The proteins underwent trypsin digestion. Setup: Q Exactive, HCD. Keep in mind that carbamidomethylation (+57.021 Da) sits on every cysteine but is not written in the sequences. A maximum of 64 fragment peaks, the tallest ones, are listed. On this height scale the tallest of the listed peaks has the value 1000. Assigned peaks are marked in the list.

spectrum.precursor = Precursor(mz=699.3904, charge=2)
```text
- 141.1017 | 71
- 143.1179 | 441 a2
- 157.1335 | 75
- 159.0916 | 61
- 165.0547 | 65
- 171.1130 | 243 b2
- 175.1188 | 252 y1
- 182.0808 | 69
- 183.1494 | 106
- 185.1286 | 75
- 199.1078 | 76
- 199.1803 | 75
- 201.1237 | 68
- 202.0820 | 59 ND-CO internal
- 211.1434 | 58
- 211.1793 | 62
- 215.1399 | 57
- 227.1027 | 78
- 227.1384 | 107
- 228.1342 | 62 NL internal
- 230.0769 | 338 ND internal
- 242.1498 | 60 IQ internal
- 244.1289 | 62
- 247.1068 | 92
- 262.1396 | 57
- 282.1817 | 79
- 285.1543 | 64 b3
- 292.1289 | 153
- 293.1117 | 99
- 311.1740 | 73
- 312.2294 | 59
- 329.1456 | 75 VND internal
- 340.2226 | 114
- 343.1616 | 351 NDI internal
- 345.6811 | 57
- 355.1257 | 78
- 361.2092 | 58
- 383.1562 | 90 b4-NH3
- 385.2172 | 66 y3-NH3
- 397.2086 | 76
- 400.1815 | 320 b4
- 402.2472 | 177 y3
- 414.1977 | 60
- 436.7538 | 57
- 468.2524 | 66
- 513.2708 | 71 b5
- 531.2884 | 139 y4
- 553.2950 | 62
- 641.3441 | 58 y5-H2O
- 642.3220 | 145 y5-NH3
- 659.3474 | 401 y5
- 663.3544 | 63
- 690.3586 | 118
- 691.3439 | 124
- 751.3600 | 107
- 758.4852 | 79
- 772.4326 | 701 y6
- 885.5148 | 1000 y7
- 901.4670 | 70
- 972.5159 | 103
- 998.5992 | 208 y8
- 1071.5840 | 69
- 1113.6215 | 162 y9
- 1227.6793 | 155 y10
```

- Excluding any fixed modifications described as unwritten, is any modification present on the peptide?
  Nope.

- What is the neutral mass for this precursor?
  A neutral mass of 1396.766 Da follows from (m/z − 1.00728) × 2.

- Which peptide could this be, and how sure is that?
  * AVNDIIIQENLR 0.99

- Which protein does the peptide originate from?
  Guanine nucleotide-binding protein alpha-1 subunit (MMYC01_208240, A0A175VTY7), residues 337 to 348.

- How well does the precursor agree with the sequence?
  Theoretical m/z = 699.3910, thus error = -0.8 ppm.

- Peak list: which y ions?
  y1, y3, y4, y5, y6, y7, y8, y9 and y10.

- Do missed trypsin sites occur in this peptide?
  None.